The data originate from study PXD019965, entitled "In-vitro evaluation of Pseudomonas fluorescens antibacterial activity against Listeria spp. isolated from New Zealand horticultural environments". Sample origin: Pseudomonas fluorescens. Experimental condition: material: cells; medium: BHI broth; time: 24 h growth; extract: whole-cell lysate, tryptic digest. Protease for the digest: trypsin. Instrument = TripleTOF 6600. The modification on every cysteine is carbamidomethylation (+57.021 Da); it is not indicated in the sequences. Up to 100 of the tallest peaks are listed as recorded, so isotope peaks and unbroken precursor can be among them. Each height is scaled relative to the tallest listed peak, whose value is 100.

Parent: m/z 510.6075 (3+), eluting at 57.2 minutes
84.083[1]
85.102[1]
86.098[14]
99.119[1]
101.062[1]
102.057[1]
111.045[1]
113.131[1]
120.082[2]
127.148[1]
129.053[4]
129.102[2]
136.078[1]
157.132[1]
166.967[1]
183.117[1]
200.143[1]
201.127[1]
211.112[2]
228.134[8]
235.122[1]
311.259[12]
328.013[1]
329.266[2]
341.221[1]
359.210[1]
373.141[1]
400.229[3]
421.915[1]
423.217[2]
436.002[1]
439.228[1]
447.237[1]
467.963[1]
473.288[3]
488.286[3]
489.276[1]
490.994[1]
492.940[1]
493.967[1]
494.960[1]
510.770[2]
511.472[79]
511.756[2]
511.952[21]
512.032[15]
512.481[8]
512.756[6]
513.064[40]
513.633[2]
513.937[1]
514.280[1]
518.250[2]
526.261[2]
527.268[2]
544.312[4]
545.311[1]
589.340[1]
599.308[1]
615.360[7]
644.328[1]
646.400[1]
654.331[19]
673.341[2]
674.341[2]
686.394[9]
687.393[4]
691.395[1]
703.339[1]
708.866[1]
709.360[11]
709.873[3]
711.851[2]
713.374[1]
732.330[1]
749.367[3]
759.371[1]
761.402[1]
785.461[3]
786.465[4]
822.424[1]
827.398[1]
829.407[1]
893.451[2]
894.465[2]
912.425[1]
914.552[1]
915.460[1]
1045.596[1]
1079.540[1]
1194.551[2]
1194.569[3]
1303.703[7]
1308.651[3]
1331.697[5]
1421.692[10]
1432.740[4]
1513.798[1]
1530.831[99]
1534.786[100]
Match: INEEMKVAAANALR (confidence 0.90)
Molecular formula: C64H112N20O21S | Error: -1.6 ppm | Cleavages seen: 6 of 13 | Precursor neutral mass: 1528.801 Da | Order taken from the database: E3-K6, N11-R14
Assigned peaks: 86.098 imm. L/I; 686.394 y7; 228.134 b2; 615.360 y6; 687.393 y7 13C; 785.461 y8; 473.288 y4; 708.866 y13++; 200.143 a2; 915.460 b8; 827.398 b7-NH3